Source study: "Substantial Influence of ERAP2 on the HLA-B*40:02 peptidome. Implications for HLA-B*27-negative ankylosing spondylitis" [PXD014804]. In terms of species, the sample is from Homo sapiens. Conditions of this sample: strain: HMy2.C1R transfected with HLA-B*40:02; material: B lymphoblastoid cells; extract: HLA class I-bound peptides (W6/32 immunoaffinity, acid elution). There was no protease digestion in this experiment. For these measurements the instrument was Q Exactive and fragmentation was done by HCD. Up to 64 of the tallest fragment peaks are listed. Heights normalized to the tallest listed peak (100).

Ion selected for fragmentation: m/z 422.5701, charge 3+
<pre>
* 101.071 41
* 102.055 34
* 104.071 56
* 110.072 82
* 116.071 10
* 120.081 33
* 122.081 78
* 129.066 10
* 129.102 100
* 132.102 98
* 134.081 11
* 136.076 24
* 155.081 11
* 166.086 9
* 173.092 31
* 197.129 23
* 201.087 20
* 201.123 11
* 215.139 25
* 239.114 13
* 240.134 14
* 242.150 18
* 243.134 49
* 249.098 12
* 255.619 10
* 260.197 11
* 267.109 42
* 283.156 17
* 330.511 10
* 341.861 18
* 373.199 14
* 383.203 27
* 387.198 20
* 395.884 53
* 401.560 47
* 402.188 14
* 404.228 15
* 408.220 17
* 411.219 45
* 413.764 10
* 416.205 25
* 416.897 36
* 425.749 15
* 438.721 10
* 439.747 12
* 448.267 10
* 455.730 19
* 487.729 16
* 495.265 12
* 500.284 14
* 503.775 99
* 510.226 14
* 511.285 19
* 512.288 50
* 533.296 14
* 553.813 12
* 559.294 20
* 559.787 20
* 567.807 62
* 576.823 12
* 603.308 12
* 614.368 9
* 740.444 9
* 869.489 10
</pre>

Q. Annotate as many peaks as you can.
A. 101.071: immonium Q, 102.055: immonium E, 110.072: immonium H, 132.102: y1, 239.114: a2, 242.150: y2-H2O, 243.134: y2-NH3, 249.098: b2-H2O, 255.619: b4²⁺, 267.109: b2, 383.203: b6²⁺, 416.897: p-NH3³⁺, 439.747: b7²⁺, 495.265: b8-NH3²⁺, 503.775: b8²⁺, 510.226: b4, 559.294: b9-NH3²⁺, 567.807: b9²⁺

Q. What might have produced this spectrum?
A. HEKDVRIQQL
Estimated probability: 0.99

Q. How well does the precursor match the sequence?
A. A theoretical m/z of 422.5702 puts the error at -0.2 ppm.

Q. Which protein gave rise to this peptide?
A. Retinitis pigmentosa 9 protein (RP9, Q8TA86), residues 151 to 160.